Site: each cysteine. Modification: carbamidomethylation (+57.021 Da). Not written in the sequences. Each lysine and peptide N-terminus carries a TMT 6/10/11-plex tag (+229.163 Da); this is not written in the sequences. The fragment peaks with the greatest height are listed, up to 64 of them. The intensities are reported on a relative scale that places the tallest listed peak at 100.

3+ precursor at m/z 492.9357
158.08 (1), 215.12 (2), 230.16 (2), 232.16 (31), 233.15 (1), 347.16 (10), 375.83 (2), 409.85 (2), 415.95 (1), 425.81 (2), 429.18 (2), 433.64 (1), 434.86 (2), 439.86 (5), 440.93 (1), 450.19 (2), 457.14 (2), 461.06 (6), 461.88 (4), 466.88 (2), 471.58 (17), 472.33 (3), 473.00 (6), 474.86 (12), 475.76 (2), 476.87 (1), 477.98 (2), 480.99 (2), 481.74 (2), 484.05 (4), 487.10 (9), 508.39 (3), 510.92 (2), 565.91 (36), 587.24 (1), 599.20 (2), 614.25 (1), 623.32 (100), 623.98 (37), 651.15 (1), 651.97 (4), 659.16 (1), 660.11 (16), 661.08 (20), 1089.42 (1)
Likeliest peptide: KYQHDDGR - very strong
Modifications: only the fixed ones | Molecular formula: C58[13C]8H103N17[15N]2O19 | Intensity explained: 54% | Backbone bonds with an ion: 5 of 7 | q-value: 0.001 | Species: Rattus norvegicus | Order not fixed by the main ion series: K1-Q3
Fragment annotation:
158.08 1 unknown
215.12 2 unknown
230.16 2 unknown
232.16 31 y2
233.15 1 unknown
347.16 10 y3
375.83 2 unknown
409.85 2 unknown
415.95 1 unknown
425.81 2 unknown
429.18 2 unknown
433.64 1 unknown
434.86 2 unknown
439.86 5 b3²⁺
440.93 1 unknown
450.19 2 unknown
457.14 2 unknown
461.06 6 unknown
461.88 4 unknown
466.88 2 unknown
471.58 17 unknown
472.33 3 unknown
473.00 6 unknown
474.86 12 unknown
475.76 2 unknown
476.87 1 unknown
477.98 2 unknown
480.99 2 unknown
481.74 2 unknown
484.05 4 unknown
487.10 9 prec-H2O³⁺
508.39 3 b4²⁺
510.92 2 unknown
565.91 36 b5²⁺
587.24 1 unknown
599.20 2 unknown
614.25 1 unknown
623.32 100 b6²⁺
623.98 37 unknown
651.15 1 unknown
651.97 4 b7²⁺
659.16 1 unknown
660.11 16 unknown
661.08 20 unknown
1089.42 1 unknown

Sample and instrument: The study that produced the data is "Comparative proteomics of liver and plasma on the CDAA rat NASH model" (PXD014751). Sample origin: Rattus norvegicus. The peptides result from digestion with trypsin. For these measurements the instrument was Orbitrap Fusion Lumos and fragmentation was done by CID. Fragments were measured at unit resolution, so match them within 0.5 m/z.